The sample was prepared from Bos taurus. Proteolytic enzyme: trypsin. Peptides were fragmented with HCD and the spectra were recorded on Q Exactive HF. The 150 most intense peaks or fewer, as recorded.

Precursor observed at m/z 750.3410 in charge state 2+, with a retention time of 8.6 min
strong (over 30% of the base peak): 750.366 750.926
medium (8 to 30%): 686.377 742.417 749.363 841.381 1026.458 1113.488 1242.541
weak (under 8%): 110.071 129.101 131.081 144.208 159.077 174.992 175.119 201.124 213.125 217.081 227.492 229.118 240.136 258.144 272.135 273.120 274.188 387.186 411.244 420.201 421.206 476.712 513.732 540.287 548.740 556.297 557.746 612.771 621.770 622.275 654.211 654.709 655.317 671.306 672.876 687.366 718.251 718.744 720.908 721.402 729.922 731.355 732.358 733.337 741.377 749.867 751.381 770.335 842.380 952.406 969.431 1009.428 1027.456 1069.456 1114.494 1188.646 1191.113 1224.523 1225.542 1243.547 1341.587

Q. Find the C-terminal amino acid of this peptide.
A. Arginine (R)

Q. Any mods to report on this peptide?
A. No, none.

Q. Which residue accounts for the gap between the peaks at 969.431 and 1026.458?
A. The gap is 57.027, which matches glycine (G), residue mass 57.021.

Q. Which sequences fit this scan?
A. SAVESGQADDEHVR
Confidence: 99%

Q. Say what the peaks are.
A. 110.071 [immonium H], 131.081 [a2], 159.077 [b2], 175.119 [y1], 201.124 [internal VE-28], 217.081 [internal ES], 229.118 [internal VE], 240.136 [b3-18], 258.144 [b3], 273.120 [internal SGQ], 274.188 [y2], 387.186 [b4], 411.244 [y3], 476.712 [y8-17^2], 513.732 [y9^2], 540.287 [y4], 548.740 [y10-17^2], 612.771 [y11-18^2], 621.770 [y11^2], 622.275 [y11^2 iso1], 655.317 [y5], 671.306 [y12^2], 770.335 [y6], 841.381 [y7], 842.380 [y7 iso1], 952.406 [y8-17], 969.431 [y8], 1009.428 [y9-17], 1026.458 [y9], 1027.456 [y9 iso1], 1113.488 [y10], 1114.494 [y10 iso1], 1224.523 [y11-18], 1242.541 [y11], 1243.547 [y11 iso1], 1341.587 [y12]

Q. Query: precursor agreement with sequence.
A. A theoretical m/z of 750.3397 puts the error at +1.8 ppm.

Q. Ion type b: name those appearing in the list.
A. b2, b3 and b4.

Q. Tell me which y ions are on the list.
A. y1, y2, y3, y4, y5, y6, y7, y8, y9, y10, y11 and y12.